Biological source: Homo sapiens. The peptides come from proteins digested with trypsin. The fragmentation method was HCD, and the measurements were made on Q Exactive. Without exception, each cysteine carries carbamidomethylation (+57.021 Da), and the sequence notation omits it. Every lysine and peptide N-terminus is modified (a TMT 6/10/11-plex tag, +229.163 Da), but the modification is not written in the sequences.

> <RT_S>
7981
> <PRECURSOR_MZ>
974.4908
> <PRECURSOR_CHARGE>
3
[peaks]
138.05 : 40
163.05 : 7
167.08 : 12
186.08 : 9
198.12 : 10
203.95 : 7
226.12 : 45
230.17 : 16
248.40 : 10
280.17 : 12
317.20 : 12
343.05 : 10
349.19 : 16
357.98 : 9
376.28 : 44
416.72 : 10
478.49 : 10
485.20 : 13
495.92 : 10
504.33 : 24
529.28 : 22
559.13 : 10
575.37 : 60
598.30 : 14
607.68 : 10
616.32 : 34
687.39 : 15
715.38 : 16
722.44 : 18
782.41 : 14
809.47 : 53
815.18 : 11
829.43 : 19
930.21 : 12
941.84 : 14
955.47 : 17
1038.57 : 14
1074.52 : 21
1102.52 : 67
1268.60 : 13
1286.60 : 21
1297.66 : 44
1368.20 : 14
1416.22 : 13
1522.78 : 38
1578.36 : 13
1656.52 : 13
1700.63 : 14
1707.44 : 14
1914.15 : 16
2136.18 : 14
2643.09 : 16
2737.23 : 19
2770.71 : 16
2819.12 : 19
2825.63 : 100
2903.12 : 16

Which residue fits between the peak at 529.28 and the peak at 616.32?
Spacing 87.04 -> serine (S), residue mass 87.03.

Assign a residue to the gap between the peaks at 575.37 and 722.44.
The difference is 147.07, which corresponds to phenylalanine (F), residue mass 147.07.

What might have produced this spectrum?
1) SPDSVNGSEPSIPQSGDTQSFAQK (very high)

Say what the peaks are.
198.12: PQ-28 internal
226.12: PQ internal
230.17: intact tag
317.20: b1
376.28: y1
485.20: PQSGD internal
504.33: y2
529.28: b3
575.37: y3
598.30: b4-18
616.32: b4
687.39: a5
715.38: b5
722.44: y4
809.47: y5
829.43: b6
955.47: b8-18
1038.57: y7
1074.52: a9
1102.52: b9
1268.60: b11-18
1286.60: b11
1297.66: y10
1522.78: y12